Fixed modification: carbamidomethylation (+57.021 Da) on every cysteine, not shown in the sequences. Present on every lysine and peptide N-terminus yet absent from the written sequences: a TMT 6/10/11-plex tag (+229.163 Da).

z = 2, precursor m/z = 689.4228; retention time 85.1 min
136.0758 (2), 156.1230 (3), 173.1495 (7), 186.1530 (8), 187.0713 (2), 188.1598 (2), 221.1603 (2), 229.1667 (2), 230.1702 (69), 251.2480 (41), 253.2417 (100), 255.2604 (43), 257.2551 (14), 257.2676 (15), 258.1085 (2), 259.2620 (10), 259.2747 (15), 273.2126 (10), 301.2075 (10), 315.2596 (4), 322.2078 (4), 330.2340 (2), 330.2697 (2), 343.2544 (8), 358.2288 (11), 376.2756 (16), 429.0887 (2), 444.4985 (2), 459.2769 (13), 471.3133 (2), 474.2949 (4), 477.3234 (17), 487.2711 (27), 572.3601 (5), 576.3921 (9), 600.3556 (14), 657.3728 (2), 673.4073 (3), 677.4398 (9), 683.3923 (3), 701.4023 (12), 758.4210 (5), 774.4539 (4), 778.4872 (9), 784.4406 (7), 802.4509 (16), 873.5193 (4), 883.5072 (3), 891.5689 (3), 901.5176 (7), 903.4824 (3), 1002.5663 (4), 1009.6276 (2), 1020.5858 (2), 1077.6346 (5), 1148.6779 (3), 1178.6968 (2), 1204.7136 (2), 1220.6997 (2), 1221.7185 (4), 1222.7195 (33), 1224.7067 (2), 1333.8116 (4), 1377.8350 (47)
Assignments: 376.28 is y1 +K | 477.32 is y2 +T | 576.39 is y3 +V | 677.44 is y4 +T | 778.49 is y5 +T | 891.57 is y6 +L | 1077.63 is y8 +GE | 301.21 is b1 +A | 358.23 is b2 +G | 487.27 is b3 +E | 600.36 is b4 +L | 701.40 is b5 +T | 802.45 is b6 +T | 901.52 is b7 +V | 1002.57 is b8 +T | 683.39 is b5-H2O | 784.44 is b6-H2O | 883.51 is b7-H2O | 273.21 is a1 | 330.23 is a2 | 459.28 is a3 | 572.36 is a4 | 673.41 is a5 | 774.45 is a6 | 873.52 is a7 | 1377.84 is precursor | 230.17 is cleaved tag
Call: AGELTTVTK
Match confidence: 99%
Next best: none found
PTMs: only the fixed ones | Monoisotopic mass: 1376.8281 Da | Bonds covered: 8 of 8 | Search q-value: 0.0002 | Protein's organism: Cyprinodon variegatus | Observed mass: 1376.831 Da | Order not shown by the fragments: none

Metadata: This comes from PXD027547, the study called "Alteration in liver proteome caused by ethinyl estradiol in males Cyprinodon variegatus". The sample was taken from Cyprinodon variegatus. Recorded for this sample: run type: fraction series; material: liver; sex: male; TMT mix: 5 ethinyl estradiol 100 ng/L pools and 5 solvent control (DMSO) pools; time: 7 days exposure. Cleaved with trypsin. Acquired on LTQ Orbitrap Elite.